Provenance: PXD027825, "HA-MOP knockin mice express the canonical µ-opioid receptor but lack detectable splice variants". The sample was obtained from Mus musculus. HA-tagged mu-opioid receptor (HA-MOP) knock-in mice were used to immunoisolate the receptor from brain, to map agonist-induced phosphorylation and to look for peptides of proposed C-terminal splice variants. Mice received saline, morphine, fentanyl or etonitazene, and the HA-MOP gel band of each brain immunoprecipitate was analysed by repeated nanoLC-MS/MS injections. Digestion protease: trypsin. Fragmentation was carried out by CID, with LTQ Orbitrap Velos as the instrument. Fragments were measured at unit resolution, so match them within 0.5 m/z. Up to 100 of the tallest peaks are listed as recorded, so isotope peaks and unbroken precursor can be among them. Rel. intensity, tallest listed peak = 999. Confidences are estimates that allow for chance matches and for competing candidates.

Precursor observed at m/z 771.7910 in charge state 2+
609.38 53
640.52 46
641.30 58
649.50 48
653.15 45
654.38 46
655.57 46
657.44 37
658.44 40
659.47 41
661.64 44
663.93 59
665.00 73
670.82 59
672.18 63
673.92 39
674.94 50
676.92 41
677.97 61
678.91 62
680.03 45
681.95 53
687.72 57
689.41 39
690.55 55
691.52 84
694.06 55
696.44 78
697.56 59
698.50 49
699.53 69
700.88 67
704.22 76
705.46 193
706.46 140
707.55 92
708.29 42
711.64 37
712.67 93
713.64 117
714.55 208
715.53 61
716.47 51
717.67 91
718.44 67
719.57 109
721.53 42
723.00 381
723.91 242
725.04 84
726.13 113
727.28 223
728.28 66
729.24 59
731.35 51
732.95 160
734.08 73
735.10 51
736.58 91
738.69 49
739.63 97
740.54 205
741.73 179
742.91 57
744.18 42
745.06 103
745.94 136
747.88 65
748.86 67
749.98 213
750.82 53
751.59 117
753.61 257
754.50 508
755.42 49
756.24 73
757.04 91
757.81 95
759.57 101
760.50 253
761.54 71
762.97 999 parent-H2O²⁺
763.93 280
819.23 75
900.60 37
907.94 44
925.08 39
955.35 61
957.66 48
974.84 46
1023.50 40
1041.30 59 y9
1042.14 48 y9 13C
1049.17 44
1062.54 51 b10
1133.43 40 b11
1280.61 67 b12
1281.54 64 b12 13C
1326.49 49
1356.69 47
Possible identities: {"DIGSESTEDQAM[+15.9949]ED": "possible, 50%"}